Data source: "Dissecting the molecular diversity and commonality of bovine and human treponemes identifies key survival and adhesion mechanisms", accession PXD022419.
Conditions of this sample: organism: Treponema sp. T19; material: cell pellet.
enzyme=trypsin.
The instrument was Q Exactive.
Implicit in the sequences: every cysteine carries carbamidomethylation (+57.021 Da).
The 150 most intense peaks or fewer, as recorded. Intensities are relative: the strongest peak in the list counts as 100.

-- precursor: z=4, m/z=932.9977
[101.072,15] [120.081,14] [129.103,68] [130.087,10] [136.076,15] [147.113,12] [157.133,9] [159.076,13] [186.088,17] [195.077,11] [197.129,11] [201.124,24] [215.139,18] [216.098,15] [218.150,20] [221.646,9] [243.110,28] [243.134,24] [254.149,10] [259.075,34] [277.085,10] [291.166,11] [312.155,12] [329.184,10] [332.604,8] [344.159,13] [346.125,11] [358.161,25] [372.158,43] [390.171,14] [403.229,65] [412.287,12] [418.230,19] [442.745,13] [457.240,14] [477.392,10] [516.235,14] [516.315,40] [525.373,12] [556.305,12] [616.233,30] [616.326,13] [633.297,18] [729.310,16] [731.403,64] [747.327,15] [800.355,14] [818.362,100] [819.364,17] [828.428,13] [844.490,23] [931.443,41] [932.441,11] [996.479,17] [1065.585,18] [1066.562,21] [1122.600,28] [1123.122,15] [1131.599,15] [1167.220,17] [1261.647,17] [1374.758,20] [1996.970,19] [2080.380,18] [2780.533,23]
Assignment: EM(+15.99)LEDIAILTGGQVISEELGLKLETADISQLGQAK, 90%
PTMs: oxidation on M2
Chemical formula: C161H274N40O58S
Calculated monoisotopic mass: 3727.9441 Da
Mass error: +4.7 ppm
Explained intensity: 64%
Backbone bonds with an ion: 11 of 34
Precursor neutral mass: 3727.962 Da
Stretches of unproven order: E1-M2, E4-I6, I8-E24, T25-D27, S29-Q30, G32-Q33
Fragment annotation:
| m/z | ion |
|---|---|
| 147.113 | y1 |
| 218.150 | y2 |
| 403.229 | y4 |
| 516.315 | y5 |
| 731.403 | y7 |
| 844.490 | y8 |
| 1131.599 | y11 |
| 277.085 | b2 |
| 390.171 | b3 |
| 747.327 | b6 |
| 818.362 | b7 |
| 129.103 | y1-18 |
| 130.087 | y1-17 |
| 201.124 | y2-17 |
| 329.184 | y3-17 |
| 2780.533 | y27-18 |
| 259.075 | b2-18 |
| 372.158 | b3-18 |
| 616.233 | b5-18 |
| 729.310 | b6-18 |
| 800.355 | b7-18 |
| 159.076 | internal TG |
| 186.088 | internal GQ |
| 197.129 | internal LT-18 |
| 215.139 | internal LT |
| 216.098 | internal SQ |
| 243.110 | internal GGQ |
| 243.134 | internal LE |
| 344.159 | internal TGGQ |
| 346.125 | internal SEE |
| 358.161 | internal LED |
| 101.072 | immonium Q |
| 819.364 | b7 iso1 |